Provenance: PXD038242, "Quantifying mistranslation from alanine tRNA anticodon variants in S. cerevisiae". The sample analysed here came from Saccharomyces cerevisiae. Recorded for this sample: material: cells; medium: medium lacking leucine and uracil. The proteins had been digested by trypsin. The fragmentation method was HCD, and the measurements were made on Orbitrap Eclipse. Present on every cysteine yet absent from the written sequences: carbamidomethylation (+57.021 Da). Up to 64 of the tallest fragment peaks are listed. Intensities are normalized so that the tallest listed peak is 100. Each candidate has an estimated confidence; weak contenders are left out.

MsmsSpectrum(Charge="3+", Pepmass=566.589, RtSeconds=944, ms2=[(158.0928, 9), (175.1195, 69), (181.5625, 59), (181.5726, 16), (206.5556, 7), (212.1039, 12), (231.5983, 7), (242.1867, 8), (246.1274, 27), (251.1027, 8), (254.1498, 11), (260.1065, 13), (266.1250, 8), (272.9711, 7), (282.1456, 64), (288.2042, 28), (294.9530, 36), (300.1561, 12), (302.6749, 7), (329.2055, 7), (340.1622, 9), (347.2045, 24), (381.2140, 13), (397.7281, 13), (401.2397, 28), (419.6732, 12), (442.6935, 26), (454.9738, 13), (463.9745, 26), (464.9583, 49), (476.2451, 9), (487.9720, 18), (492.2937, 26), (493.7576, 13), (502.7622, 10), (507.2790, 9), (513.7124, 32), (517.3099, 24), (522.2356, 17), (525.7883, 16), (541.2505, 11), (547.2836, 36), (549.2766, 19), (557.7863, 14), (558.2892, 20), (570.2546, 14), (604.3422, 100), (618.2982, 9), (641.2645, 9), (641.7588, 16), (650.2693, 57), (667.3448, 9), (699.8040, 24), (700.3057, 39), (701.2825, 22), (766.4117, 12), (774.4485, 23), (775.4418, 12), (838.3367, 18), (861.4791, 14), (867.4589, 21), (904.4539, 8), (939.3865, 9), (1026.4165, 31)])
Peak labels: [(175.1195, "y1 +R"), (541.2505, "y4 +HND"), (701.2825, "y5 +C"), (838.3367, "y6 +H"), (419.6732, "y6²⁺"), (939.3865, "y7 +T"), (1026.4165, "y8 +S"), (513.7124, "y8²⁺"), (570.2546, "y9²⁺ +I"), (650.2693, "y10²⁺ +C"), (699.8040, "y11²⁺ +V"), (300.1561, "b2 +EK[Acetyl]"), (158.0928, "y1-NH3"), (641.2645, "y10-H2O²⁺"), (641.7588, "y10-NH3²⁺"), (282.1456, "b2-H2O"), (381.2140, "b3-H2O"), (700.3057, "y11²⁺ iso1")]
Best match: EK[Acetyl]VCISTHCHNDR [99%]
Mods: acetylation on K2
Chemical formula: C67H108N24O24S2
Calculated monoisotopic mass: 1696.7410 Da
Intensity explained: 34%
Cleavages seen: 9 of 12
Probable co-eluting peptide: AGHTVTVYER (2+), giving b3 266.1250, y5 667.3448, y6 766.4117, y7 867.4589